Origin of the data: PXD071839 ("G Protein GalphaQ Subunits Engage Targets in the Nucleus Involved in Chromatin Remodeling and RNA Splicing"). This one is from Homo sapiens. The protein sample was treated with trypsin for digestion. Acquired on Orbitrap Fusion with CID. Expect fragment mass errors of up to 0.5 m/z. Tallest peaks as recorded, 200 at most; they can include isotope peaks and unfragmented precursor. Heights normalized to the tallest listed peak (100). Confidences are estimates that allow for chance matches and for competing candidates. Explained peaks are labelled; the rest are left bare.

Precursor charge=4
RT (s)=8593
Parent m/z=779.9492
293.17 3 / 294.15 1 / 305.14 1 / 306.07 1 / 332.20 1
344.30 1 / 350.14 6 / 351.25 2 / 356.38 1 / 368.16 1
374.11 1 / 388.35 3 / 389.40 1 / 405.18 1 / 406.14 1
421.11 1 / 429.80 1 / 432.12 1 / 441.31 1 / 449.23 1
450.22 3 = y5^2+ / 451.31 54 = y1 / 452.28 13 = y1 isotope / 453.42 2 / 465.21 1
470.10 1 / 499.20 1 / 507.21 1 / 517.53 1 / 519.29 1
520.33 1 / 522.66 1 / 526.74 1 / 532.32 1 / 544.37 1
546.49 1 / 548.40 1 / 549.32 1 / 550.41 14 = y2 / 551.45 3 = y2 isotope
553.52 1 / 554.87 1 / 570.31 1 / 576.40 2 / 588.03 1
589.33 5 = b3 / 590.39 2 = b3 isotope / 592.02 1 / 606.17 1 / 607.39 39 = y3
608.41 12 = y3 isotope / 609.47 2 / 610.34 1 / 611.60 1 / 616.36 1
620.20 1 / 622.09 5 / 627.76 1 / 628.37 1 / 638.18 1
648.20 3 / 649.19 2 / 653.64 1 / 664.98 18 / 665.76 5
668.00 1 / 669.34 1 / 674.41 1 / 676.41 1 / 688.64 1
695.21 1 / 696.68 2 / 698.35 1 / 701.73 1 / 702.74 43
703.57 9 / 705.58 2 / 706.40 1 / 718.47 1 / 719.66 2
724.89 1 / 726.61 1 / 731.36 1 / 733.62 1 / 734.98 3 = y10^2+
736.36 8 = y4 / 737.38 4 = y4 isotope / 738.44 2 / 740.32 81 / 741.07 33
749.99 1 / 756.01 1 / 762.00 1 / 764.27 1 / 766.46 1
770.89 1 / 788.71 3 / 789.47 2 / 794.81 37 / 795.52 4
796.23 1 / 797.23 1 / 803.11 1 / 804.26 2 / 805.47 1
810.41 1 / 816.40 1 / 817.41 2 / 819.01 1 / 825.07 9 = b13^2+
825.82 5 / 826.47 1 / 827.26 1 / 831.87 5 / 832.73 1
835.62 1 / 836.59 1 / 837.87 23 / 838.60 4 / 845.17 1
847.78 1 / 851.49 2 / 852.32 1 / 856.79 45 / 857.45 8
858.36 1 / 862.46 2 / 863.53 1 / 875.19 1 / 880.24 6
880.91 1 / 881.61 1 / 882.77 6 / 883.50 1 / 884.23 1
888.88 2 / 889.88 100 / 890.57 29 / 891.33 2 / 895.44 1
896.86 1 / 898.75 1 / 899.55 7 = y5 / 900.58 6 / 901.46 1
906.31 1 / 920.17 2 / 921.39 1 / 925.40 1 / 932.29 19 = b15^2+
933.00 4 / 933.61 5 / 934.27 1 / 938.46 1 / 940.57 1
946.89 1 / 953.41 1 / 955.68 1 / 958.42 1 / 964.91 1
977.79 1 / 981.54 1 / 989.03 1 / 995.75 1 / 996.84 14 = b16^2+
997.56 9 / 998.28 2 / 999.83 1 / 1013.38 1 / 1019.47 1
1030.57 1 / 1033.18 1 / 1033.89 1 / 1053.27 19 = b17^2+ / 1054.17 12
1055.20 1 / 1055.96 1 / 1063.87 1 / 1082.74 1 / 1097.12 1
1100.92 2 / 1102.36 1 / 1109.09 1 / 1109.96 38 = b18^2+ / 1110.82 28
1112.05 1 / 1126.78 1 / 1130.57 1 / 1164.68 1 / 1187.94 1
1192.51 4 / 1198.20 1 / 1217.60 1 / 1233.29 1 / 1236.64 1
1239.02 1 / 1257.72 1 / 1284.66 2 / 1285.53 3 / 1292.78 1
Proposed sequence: [+304.2071]-GQVLPAHTLLNTVDVELIYEGVK[+304.2071] - 0.99
Calculated monoisotopic mass: 3115.7778 Da; Share of listed intensity explained: 28%; Cleavages seen: 10 of 22; Source protein: Acetyl-CoA carboxylase 1 (ACACA, Q13085); Organism: Homo sapiens; Order taken from the database: G1-V3, L4-V13, D14-V15